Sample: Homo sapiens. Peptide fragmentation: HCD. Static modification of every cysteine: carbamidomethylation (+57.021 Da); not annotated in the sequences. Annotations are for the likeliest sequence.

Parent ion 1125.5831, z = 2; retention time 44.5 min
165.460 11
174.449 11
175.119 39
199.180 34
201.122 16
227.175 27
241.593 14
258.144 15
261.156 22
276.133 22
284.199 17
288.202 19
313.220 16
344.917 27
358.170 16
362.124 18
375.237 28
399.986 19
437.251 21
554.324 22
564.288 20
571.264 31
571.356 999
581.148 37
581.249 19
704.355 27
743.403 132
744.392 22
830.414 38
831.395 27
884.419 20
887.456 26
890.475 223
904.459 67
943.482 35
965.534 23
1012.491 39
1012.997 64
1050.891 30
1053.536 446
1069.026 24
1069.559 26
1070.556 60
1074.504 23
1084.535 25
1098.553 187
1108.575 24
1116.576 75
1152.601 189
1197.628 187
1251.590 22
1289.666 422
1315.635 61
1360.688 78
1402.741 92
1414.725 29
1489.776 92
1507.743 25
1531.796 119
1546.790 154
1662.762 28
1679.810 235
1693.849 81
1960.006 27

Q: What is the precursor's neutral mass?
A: From (m/z − 1.00728) × 2 we get 2249.152 Da.

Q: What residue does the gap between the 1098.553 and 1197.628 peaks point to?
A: The observed gap, 99.075, agrees with the residue mass of valine (V), 99.068.

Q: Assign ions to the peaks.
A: 175.12 y1 | 288.20 y2 | 375.24 y3 | 571.36 y5 | 743.40 y7 | 890.48 y8 | 1053.54 y9 | 1152.60 y10 | 1289.67 y11 | 1402.74 y12 | 1489.78 y13 | 1546.79 y14 | 1693.85 y15 | 904.46 y16^2 | 1012.49 y18^2 | 1069.03 y19^2 | 227.18 b2 | 704.36 b6 | 1098.55 b10 | 1197.63 b11 | 1360.69 b12 | 1507.74 b13 | 1679.81 b15 | 554.32 y5-NH3 | 830.41 b8-H2O | 831.40 b8-NH3 | 943.48 b9-H2O | 1662.76 b15-NH3 | 199.18 a2 | 1070.56 a10 | 1116.58 prec-H2O^2 | 201.12 int LS | 258.14 int GSI | 437.25 int SIHV | 1013.00 y18^2 iso1

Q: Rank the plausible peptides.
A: ILSENFGSIHVYFGDPVSLR
Match confidence: confident, 99%
Close rivals: none